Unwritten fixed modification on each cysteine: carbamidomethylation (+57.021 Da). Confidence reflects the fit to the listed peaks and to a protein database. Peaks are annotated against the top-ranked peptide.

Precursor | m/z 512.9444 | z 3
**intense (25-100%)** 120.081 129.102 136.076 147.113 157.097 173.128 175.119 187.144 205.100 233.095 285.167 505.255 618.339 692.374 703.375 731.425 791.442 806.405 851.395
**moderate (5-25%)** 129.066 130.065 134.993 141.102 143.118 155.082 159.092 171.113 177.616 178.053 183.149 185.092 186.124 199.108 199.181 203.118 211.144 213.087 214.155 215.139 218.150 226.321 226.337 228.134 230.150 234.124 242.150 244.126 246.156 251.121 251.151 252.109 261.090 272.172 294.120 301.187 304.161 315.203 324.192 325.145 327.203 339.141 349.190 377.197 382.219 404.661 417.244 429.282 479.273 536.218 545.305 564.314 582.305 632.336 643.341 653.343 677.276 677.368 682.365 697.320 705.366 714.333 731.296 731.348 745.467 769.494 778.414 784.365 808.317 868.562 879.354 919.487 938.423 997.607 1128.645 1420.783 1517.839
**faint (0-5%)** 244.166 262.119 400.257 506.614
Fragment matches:
175.119,y1 +R
246.156,y2 +A
377.197,y3 +M
505.255,y4 +Q
618.339,y5 +I
731.425,y6 +L
230.150,b2 +TK
301.187,b3 +A
400.257,b4 +V
643.341,b6 +EN
806.405,b7 +Y
919.487,b8 +L
778.414,a7
136.076,Imm-Y
ID: TKAVENYLIQMAR (high)
Neutral mass: 1535.811 Da
Order not shown by the fragments: T1-K2, E5-N6
Another precursor seems to contribute: RQPPPETIMEVNLLKGPK (4+, m/z 512.54): y1 147.113, y2 244.166, b2 285.167, b3 382.219, y4 429.282, b4 479.273, b6 705.366, y7 769.494, y8 868.562, y9 997.607, y10 1128.645

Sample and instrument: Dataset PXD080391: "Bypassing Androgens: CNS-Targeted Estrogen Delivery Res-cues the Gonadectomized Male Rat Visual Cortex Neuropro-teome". The sample analysed here came from Rattus norvegicus. The sample: strain: Brown Norway; material: visual cortex. Peptides were generated by digestion with trypsin. Instrument of acquisition: Orbitrap Exploris 480.